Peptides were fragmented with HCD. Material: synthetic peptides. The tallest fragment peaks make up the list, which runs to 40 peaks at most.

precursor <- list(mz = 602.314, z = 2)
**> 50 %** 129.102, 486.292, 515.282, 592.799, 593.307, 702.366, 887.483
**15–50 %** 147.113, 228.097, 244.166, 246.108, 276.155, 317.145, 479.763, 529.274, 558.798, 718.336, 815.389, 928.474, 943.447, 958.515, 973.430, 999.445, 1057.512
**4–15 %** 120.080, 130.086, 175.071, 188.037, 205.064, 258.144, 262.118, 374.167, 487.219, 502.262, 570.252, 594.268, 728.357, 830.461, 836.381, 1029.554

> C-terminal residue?
The residue is lysine (K).

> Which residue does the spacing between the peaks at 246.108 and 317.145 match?
gap=71.037; residue=alanine (A); residue mass=71.037

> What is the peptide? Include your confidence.
SSAAGKSEPLEK - 0.99

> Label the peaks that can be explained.
y(1)-H2O = 129.102 | y(1)-NH3 = 130.086 | y(1) = 147.113 | b(2) = 175.071 | b(3)-H2O = 228.097 | b(3) = 246.108 | y(2)-H2O = 258.144 | y(2) = 276.155 | b(4) = 317.145 | b(5) = 374.167 | y(9)++ = 479.763 | y(4) = 486.292 | b(6) = 502.262 | y(10)++ = 515.282 | y(11)++ = 558.798 | precursor-H2O++ = 593.307 | y(6) = 702.366 | b(8) = 718.336 | b(9) = 815.389 | y(7) = 830.461 | y(8) = 887.483 | b(10) = 928.474 | y(9) = 958.515 | y(10) = 1029.554 | b(11) = 1057.512